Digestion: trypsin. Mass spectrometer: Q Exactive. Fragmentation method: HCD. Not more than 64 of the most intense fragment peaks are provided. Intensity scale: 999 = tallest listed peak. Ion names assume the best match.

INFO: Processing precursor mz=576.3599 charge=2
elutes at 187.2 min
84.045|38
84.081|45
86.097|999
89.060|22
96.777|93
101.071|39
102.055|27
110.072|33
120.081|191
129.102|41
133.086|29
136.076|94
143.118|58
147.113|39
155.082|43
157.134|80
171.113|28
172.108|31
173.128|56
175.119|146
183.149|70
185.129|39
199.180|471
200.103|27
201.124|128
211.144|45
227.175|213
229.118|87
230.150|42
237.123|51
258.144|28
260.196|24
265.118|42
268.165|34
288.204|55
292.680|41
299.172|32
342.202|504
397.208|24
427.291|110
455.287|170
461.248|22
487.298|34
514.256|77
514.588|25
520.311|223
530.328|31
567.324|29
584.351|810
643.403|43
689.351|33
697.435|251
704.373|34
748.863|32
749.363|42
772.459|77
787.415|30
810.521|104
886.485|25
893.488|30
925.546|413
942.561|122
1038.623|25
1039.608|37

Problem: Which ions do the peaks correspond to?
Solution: 175.12 is y1 +R, 487.30 is y4 +ALQ, 584.35 is y5 +P, 292.68 is y5++, 697.44 is y6 +L, 810.52 is y7 +I, 925.55 is y8 +D, 1038.62 is y9 +L, 227.18 is b2 +LL, 342.20 is b3 +D, 455.29 is b4 +I, 567.32 is y5-NH3, 199.18 is a2, 427.29 is a4, 157.13 is int(AL-CO), 183.15 is int(LP-CO), 185.13 is int(AL), 201.12 is int(LD-CO), 211.14 is int(LP), 229.12 is int(LD), 84.05 is immonium Q-NH3, 86.10 is immonium L/I, 101.07 is immonium Q

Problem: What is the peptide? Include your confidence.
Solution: LLDILPALQR [firm]

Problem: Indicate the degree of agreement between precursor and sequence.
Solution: The error is -1.9 ppm relative to the theoretical m/z of 576.3610.

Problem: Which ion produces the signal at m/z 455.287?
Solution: The peak at m/z 455.287 is the ion b4, which here means the first 4 residues (LLDI), charge 1+.